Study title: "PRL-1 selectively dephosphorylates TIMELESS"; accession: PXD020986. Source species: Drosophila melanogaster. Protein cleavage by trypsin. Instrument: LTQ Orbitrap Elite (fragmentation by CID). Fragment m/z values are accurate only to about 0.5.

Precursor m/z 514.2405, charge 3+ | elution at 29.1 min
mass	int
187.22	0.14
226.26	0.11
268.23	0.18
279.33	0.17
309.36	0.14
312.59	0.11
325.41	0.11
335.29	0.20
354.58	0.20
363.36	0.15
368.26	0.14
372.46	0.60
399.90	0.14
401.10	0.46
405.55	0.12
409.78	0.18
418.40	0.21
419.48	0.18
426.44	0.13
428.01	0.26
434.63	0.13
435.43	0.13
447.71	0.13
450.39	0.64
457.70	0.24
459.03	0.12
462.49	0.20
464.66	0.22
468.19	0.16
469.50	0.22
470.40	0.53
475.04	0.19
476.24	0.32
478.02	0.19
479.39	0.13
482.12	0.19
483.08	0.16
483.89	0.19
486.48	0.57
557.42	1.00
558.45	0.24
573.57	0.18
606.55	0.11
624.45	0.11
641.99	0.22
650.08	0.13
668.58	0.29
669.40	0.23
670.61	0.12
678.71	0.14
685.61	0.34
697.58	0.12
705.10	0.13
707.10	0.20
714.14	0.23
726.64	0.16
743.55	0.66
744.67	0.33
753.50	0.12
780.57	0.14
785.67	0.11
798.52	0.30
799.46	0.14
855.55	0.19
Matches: {"[+57.0215]-GGSHSWEGEANKPK": "possible", "GGSH[+57.0215]SWEGEANKPK": "unlikely"}
The fragments leave the site open.
Measured neutral mass: 1539.700 Da
What each peak is, assuming the first:
y5	557.42
y7	743.55
y3 or y7++	372.46
y4	486.48
y12++	685.61
y7 M+1	744.67
b7	798.52
y5 M+1	558.45
y13++	714.14
y11++	641.99
b6++	335.29
b8 or y8-NH3	855.55
y10++	573.57
b7++	399.90
b7 M+1	799.46
a4	368.26
y2-H2O	226.26